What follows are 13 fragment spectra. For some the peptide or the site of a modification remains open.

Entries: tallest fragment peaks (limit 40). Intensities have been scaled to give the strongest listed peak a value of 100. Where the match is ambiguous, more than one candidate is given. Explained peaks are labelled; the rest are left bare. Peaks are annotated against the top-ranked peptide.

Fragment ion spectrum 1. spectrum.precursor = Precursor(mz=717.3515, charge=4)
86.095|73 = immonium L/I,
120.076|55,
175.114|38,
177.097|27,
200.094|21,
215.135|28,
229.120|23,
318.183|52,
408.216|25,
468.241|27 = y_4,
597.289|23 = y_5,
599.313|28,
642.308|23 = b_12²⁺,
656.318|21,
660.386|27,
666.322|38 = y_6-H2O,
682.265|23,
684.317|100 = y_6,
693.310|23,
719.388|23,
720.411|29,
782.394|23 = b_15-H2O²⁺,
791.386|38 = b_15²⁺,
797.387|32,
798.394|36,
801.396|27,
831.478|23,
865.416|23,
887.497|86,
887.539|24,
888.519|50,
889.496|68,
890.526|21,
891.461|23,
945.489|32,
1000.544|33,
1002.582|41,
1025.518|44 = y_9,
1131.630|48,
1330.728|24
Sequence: EPNPQGESHPPLNLAFLDILSEFSSK
ID confidence: tentative, 60%

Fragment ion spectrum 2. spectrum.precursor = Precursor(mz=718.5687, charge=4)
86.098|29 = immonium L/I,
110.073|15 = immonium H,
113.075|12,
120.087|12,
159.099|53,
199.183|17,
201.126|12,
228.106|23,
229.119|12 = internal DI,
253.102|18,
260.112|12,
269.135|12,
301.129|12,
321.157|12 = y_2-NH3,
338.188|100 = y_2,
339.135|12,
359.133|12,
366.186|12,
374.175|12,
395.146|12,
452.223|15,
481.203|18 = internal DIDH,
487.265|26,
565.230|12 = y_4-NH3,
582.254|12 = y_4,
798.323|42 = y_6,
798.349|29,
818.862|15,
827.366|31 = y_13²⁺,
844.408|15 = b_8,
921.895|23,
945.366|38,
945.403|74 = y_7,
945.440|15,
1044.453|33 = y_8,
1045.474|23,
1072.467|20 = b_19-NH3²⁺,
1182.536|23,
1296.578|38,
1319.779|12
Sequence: SSAQLLEDWGMEDIDHVFSEEDYR
ID confidence: good, 90%
Elemental formula: C124H179N31O46S | Error: +4.0 ppm | Bonds covered: 7 of 23 | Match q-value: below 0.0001

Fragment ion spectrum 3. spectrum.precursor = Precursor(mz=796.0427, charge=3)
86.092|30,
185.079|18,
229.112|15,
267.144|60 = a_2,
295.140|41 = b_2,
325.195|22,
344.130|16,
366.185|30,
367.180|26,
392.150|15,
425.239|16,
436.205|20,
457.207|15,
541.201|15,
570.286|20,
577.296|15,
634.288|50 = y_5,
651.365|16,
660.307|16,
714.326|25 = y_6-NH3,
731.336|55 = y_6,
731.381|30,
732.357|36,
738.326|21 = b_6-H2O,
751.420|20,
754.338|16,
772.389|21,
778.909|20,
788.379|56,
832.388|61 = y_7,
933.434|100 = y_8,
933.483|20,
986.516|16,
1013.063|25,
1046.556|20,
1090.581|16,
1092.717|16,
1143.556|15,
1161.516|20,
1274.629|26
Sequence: FFAFWGQDINNLTTPLEC[+57.0215]GR
ID confidence: good, 90%
Elemental formula: C109H156N28O31S | Error: -6.3 ppm | Bonds covered: 5 of 19 | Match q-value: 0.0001

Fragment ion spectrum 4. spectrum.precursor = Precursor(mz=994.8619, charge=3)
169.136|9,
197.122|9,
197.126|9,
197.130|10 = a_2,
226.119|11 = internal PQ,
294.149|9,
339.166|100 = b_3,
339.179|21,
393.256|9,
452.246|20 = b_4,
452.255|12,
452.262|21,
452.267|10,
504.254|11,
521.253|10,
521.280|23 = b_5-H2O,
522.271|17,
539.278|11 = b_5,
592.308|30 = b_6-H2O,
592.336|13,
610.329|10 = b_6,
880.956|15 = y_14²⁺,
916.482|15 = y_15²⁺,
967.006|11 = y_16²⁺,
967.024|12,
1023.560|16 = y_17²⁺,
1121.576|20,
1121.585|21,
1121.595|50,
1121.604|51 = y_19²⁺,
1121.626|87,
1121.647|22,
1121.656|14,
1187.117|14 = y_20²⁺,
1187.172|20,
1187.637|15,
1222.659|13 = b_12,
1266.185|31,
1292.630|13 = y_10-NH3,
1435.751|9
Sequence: [-17.0265]-QLNLSAMPVLTAPQLIGLYIC[+57.0215]EENRR
ID confidence: good, 90%
Elemental formula: C131H216N36O39S2 | Error: +5.8 ppm | Bonds covered: 9 of 25 | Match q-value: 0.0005

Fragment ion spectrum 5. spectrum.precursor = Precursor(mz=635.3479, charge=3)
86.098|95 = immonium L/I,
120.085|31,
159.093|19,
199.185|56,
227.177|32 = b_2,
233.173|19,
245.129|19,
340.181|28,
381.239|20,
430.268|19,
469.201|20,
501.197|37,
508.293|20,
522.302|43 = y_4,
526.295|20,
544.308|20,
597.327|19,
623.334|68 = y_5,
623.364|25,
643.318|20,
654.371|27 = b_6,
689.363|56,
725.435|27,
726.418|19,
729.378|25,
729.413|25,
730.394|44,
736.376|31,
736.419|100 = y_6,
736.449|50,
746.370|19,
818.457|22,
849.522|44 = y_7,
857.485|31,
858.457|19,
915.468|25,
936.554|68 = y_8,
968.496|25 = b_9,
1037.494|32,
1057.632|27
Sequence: LLLQGEADQSLLTFIDK
ID confidence: good, 90%
Elemental formula: C86H142N20O28 | Error: -4.4 ppm | Bonds covered: 7 of 16 | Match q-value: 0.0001

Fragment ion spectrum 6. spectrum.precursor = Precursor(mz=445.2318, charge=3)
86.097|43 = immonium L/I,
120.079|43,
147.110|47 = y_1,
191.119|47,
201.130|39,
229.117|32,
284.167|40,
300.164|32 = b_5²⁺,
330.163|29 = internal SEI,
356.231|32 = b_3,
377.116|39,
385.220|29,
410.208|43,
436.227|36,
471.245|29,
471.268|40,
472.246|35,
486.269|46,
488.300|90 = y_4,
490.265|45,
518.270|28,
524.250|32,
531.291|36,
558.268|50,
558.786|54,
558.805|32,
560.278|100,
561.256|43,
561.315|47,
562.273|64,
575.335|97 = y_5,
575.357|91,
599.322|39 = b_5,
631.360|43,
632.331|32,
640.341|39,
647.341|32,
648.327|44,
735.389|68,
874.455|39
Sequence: KNIDQC[+57.0215]SEIVK
ID confidence: good, 90%
Elemental formula: C55H96N16O20S | Error: +2.1 ppm | Bonds covered: 5 of 10 | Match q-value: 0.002

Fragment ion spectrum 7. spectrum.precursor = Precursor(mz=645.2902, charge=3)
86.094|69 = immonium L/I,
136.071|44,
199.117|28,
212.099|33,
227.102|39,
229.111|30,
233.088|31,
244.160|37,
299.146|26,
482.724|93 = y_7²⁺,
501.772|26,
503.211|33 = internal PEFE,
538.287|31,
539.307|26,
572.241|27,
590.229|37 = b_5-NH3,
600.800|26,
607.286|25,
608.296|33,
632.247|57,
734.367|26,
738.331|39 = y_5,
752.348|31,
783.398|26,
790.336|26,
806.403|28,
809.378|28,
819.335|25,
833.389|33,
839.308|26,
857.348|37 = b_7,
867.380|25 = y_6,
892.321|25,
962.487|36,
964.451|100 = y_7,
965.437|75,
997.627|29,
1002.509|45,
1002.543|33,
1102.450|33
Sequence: QEMAFYSLPEFEEWK
ID confidence: good, 90%
Elemental formula: C91H124N18O27S | Error: -6.0 ppm | Bonds covered: 4 of 14 | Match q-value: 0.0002

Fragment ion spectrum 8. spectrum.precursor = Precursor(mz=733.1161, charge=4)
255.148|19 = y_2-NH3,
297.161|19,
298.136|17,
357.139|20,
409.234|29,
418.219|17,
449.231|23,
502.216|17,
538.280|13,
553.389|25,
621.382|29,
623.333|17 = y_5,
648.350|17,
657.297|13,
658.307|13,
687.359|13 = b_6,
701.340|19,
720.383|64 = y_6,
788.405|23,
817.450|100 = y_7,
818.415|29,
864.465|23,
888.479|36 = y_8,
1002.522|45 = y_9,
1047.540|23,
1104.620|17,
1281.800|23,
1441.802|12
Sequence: MQSLVQWGLDSYDYLQNAPPGFFPR
ID confidence: good, 90%
Elemental formula: C136H193N33O38S | Error: +15.3 ppm | Bonds covered: 6 of 24 | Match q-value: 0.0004

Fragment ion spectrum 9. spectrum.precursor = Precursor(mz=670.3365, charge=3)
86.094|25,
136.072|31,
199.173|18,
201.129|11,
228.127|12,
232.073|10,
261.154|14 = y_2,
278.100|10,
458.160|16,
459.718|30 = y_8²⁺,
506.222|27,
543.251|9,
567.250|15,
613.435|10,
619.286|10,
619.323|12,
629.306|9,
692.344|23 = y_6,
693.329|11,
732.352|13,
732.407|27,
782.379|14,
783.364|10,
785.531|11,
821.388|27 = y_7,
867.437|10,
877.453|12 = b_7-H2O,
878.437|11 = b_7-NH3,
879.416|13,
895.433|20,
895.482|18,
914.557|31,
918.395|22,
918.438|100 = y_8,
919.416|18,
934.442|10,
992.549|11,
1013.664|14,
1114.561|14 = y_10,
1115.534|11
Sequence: IIDINYYPVPEAC[+57.0215]LSNK
ID confidence: good, 90%
Elemental formula: C91H141N21O28S | Error: -4.9 ppm | Bonds covered: 5 of 16 | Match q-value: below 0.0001

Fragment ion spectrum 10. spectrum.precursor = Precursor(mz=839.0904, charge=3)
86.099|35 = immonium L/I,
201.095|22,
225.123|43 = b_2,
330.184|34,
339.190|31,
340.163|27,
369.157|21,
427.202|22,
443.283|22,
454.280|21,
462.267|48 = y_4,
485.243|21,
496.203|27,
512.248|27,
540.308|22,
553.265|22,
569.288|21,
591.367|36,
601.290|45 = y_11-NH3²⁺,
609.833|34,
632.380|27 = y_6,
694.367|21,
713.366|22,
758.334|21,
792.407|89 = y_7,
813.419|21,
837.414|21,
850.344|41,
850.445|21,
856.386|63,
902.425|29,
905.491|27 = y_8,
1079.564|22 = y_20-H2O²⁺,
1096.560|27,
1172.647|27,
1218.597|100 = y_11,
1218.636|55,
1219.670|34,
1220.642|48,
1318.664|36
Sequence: [-17.0265]-QLDVSSNELQSLPSELC[+57.0215]GLSSLR
ID confidence: good, 90%
Elemental formula: C105H175N29O40S | Error: +8.8 ppm | Bonds covered: 6 of 22 | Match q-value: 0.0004

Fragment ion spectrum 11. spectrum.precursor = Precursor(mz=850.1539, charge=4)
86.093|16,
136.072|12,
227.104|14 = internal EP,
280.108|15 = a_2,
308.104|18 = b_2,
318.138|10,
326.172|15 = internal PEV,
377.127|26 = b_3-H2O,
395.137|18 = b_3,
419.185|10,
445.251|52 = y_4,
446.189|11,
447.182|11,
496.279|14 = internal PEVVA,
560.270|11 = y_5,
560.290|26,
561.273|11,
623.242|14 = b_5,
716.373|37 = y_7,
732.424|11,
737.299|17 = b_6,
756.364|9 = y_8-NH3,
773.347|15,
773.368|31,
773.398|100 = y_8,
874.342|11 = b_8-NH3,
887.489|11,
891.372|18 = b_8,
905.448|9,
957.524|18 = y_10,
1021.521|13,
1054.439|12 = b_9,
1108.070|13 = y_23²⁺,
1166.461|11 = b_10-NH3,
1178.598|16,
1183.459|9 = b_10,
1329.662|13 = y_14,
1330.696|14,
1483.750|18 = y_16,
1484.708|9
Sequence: C[+57.0215]FSIDNPGYEPEVVAVHPGGDTVAIGGVDGNVR
ID confidence: good, 90%
Elemental formula: C147H225N41O50S | Error: -5.3 ppm | Bonds covered: 14 of 32 | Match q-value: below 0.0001

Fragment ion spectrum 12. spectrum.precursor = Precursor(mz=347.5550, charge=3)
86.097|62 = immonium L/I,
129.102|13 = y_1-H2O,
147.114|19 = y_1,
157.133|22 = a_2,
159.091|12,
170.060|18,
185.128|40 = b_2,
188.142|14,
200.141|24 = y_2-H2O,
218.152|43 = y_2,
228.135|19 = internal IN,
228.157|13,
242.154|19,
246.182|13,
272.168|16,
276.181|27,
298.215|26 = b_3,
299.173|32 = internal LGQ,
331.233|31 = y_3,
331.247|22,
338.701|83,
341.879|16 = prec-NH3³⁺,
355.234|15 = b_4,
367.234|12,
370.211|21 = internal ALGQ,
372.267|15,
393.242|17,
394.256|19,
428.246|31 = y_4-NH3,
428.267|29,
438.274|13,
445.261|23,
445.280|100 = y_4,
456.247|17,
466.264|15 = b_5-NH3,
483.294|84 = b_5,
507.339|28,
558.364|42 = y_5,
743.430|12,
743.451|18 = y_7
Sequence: LALGQINIAK
ID confidence: firm, 99%
Elemental formula: C47H85N13O13 | Error: +4.0 ppm | Bonds covered: 8 of 9 | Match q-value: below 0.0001

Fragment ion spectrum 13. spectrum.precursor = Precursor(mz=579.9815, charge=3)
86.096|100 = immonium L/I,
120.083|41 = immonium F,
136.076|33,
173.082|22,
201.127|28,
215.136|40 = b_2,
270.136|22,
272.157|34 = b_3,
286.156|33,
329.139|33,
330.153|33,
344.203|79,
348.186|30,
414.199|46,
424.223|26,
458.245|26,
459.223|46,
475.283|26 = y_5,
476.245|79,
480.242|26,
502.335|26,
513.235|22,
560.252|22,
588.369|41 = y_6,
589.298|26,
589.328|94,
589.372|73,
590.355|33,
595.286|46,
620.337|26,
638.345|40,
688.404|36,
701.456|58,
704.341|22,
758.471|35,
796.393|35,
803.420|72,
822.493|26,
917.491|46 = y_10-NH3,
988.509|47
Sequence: TLGFSVAQATSSLISAGK
ID confidence: tentative, 60%

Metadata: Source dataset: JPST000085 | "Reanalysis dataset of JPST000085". Sample origin: Homo sapiens. Enzymatic digestion was performed using trypsin. Spectrometer: TripleTOF 5600.